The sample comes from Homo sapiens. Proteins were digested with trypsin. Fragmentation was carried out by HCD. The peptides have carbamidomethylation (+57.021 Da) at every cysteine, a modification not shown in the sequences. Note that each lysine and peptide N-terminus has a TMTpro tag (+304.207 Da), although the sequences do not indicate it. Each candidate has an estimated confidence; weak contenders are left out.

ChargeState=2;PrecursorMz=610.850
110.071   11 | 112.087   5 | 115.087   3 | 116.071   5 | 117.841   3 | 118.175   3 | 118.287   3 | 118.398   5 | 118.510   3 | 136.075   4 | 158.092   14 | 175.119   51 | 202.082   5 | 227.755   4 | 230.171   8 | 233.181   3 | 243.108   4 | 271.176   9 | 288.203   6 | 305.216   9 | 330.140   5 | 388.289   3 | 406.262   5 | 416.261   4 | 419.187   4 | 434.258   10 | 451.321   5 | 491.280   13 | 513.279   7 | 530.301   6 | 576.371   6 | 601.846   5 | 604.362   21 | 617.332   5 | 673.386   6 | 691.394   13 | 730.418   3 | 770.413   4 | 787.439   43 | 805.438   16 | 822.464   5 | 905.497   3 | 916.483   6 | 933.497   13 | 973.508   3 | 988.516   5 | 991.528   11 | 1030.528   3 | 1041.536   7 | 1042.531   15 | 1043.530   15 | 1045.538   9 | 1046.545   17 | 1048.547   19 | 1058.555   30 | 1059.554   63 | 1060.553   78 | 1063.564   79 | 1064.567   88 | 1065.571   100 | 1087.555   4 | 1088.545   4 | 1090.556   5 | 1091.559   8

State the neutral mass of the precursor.
The neutral mass is 1219.685 Da, from (m/z − 1.00728) × 2.

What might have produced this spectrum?
EGLSNQLR (99%)

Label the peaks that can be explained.
112.087 (imm(R-NH3)), 158.092 (y1-NH3), 175.119 (y1), 271.176 (y2-NH3), 288.203 (y2), 305.216 (whole tag), 330.140 (int SNQ), 406.262 (a1), 416.261 (y3), 434.258 (b1), 491.280 (b2), 513.279 (y4-NH3), 530.301 (y4), 576.371 (a3), 601.846 (p-H2O++), 604.362 (b3), 617.332 (y5), 673.386 (b4-H2O), 691.394 (b4), 730.418 (y6), 770.413 (y7-NH3), 787.439 (y7), 805.438 (b5), 905.497 (a6), 933.497 (b6)

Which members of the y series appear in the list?
y1, y2, y3, y4, y5, y6 and y7.